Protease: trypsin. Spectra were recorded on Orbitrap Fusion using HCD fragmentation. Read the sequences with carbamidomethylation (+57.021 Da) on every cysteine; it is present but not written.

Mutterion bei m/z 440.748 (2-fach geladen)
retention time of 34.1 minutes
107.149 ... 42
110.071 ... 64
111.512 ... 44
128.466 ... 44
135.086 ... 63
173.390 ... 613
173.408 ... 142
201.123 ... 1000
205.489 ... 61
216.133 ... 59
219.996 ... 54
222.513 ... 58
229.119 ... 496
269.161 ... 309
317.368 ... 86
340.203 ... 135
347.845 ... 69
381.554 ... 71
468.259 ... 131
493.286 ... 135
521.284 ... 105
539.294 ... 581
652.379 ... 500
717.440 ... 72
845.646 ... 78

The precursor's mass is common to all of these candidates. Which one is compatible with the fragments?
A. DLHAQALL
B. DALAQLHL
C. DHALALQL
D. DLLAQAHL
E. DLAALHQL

D.

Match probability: 0.99
Ions assigned: 269.161 (y2), 340.203 (y3), 468.259 (y4), 539.294 (y5), 652.379 (y6), 229.119 (b2), 201.123 (a2), 110.071 (imm(H))